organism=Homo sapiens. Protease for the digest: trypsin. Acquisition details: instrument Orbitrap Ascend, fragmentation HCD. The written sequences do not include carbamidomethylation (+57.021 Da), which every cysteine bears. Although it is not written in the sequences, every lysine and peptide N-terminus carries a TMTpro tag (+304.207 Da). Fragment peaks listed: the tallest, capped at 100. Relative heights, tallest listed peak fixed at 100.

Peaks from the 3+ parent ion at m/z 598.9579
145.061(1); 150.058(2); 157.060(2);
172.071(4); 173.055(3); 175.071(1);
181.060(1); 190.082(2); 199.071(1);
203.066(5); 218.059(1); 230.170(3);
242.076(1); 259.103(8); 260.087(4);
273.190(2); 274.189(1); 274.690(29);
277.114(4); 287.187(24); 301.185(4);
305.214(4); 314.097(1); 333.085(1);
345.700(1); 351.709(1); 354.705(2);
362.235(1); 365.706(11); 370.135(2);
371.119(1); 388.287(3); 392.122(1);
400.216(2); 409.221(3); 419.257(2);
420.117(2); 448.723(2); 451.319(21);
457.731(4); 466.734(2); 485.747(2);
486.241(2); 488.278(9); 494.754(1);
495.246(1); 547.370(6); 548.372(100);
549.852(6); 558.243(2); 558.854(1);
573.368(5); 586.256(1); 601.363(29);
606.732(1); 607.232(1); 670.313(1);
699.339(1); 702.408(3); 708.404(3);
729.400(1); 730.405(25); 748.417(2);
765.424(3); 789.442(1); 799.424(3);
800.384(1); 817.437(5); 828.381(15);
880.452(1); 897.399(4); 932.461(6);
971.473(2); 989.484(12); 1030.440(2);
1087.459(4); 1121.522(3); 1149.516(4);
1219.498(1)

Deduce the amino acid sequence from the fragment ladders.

The precursor sits at m/z 598.9579 with charge 3+, so the neutral mass is 1793.852 Da.

y series, read from the C-terminus, beginning at water plus a proton (19.018):
y1 451.319: +432.301 = K(+304.21)
y2 548.372: +97.053 = P
y3 708.404: +160.032 = C(+57.02)
y4 765.424: +57.020 = G
y5 880.452: +115.028 = D
What remains between the final y ion and the whole peptide (MH+)? 914.41 = a gap, not read here

For the b series, read from the N-terminus and start from a proton (1.007):
b1 362.235: +361.228 = G with the terminal +304.21
b2 419.257: +57.022 = G
b3 586.256: +166.999 = S(+79.97)
b4 699.339: +113.083 = L/I
b5 828.381: +129.042 = E
b7 1030.440: +202.059 = a gap that fits A + M, or D + S (order open)
b8 1087.459: +57.019 = G
Step from the last b ion to MH+ less water: 689.39 = a gap, not read here

Between the cleavages of b 828.381 and y 880.452, by the precursor mass: 87.03 = S

The matched sequence, GGS[Phospho]LESDGCPK, has a theoretical mass of 1793.852 Da. These steps cannot tell L from I.

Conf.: near certain
Ion assignments: y1 = 451.319 | y2 = 548.372 | y2^2 = 274.690 | y3 = 708.404 | y3^2 = 354.705 | y4 = 765.424 | y5 = 880.452 | b1 = 362.235 | b2 = 419.257 | b3 = 586.256 | b4 = 699.339 | b5 = 828.381 | b7 = 1030.440 | b8 = 1087.459 | b3-98 = 488.278 | b4-98 = 601.363 | b5-98 = 730.405 | b6-98 = 817.437 | b6-18 = 897.399 | b7-98 = 932.461 | b8-98 = 989.484 | b9-98 = 1149.516 | a5 = 800.384 | internal-DG-28 = 145.061 | internal-DG = 173.055 | internal-SD-28 = 175.071 | internal-SD = 203.066 | internal-GC = 218.059 | internal-SDG-18 = 242.076 | internal-SDG = 260.087 | internal-DGC = 333.085 | internal-SDGC = 420.117 | tag ion = 305.214